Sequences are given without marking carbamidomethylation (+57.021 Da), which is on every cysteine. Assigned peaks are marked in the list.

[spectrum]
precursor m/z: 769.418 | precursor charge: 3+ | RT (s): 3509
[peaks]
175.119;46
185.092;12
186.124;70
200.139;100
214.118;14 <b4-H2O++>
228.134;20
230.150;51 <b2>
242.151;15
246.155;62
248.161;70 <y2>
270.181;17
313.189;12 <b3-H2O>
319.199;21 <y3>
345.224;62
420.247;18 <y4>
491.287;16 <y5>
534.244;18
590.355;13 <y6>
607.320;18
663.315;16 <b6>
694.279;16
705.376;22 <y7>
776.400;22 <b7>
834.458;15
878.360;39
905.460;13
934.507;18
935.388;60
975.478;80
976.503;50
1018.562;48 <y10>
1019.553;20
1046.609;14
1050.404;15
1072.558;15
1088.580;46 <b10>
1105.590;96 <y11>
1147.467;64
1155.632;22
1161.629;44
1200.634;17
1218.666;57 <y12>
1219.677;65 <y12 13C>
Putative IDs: {"KTTNSMIQAILSGQKDVATATK": "99%"}
PTMs: none
Formula: C97H172N28O34S
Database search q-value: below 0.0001
Another precursor seems to contribute: NIGEIGHIIVDPDGPSCACGAR (3+), giving y1 175.12, b2 228.13, y2 246.16, y5 534.24, y6 694.28, y8 878.36, y9 935.39, b10 1046.61, y11 1147.47, b11 1161.63

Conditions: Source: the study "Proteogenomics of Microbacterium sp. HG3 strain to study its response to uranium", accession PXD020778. Sample from Microbacterium sp. Experimental condition: strain: HG3. The sample was digested using trypsin. What were the spectra measured on? Q Exactive HF.